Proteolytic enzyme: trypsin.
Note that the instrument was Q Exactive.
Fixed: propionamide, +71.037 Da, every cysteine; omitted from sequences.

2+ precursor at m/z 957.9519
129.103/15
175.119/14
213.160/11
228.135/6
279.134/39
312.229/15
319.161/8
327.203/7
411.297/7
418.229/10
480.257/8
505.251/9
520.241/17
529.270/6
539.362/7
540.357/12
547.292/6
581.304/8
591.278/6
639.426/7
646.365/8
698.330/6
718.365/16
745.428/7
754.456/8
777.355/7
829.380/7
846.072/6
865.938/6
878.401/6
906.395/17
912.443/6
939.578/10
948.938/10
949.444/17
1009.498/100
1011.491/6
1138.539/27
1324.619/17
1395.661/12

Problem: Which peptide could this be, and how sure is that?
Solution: KEFDAWEPGHHTGTFR
Reliability: 0.99

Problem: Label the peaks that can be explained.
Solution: 175.12 (y1), 480.26 (y4), 581.30 (y5), 718.37 (y6), 912.44 (y8), 1009.50 (y9), 505.25 (y9++), 1138.54 (y10), 1324.62 (y11), 1395.66 (y12), 698.33 (y12++), 829.38 (y14++), 520.24 (b4), 591.28 (b5), 777.36 (b6), 906.40 (b7), 878.40 (a7), 948.94 (prec-H2O++), 949.44 (prec-NH3++)

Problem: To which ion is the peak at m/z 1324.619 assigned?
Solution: m/z 1324.619 = y11; the last 11 residues (WEPGHHTGTFR), charge 1+.

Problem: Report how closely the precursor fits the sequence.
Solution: The calculated m/z is 957.9477, so the error is +4.4 ppm.